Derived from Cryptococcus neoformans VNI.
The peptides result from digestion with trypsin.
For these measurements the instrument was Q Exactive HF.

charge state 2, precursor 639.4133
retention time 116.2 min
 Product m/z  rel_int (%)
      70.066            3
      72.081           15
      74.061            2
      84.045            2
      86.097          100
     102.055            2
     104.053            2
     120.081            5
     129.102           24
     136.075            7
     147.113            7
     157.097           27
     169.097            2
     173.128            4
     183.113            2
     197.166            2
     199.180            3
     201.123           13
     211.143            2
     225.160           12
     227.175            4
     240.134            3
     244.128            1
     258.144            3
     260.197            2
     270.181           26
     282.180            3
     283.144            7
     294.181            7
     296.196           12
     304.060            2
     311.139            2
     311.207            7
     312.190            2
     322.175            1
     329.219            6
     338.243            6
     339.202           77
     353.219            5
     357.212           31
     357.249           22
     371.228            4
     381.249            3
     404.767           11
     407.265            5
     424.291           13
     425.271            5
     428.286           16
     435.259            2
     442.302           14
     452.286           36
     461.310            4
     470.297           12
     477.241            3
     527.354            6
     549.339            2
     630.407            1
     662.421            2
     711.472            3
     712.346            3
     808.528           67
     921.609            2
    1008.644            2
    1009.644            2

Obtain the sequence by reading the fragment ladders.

Precursor neutral mass is 1276.812 Da (m/z 639.4133, charge state 2+).

y fragments, read from the C-terminus, starting with one water and one proton (19.018):
y1 147.113: +128.095 = K
y2 260.197: +113.084 = L/I
y3 357.249: +97.052 = P
y4 428.286: +71.037 = A
y5 527.354: +99.068 = V
y7 711.472: +184.118 = a gap that fits A + L/I (order open)
y8 808.528: +97.056 = P
y9 921.609: +113.081 = L/I
y10 1008.644: +87.035 = S
From the last y ion to the intact peptide (MH+): 269.18 = a gap that fits L/I + R (order open)

b series from the N-terminal end, starting value H+ (1.007):
b(n) 157.097: +156.090 = a gap that fits R, or G + V (order open)
b(n) 270.181: +113.084 = L/I
b(n) 357.212: +87.031 = S
b(n) 470.297: +113.085 = L/I

That gives <156.090>LSLP<184.118>VAPLK; these steps do not settle the rest. L stands for leucine or isoleucine, which have the same mass.

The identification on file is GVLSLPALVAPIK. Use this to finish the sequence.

- GV: calculated 156.090, observed 156.090
- AL: calculated 184.121, observed 184.118
Calculated mass 1276.812 Da; observed 1276.812 Da.

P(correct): 0.99
Assigned peaks: 147.113 y1, 260.197 y2, 357.249 y3, 428.286 y4, 527.354 y5, 711.472 y7, 808.528 y8, 404.767 y8++, 921.609 y9, 461.310 y9++, 1008.644 y10, 157.097 b2, 270.181 b3, 357.212 b4, 470.297 b5, 339.202 b4-H2O, 452.286 b5-H2O, 549.339 b6-H2O, 129.102 a2, 329.219 a4, 442.302 a5, 630.407 prec-H2O++, 169.097 internal PA, 173.128 internal LS-CO, 183.113 internal LS-H2O, 201.123 internal LS, 211.143 internal LP, 282.180 internal LPA, 381.249 internal PALV, 70.066 imm. P, 72.081 imm. V, 86.097 imm. L/I, 1009.644 y10 M+1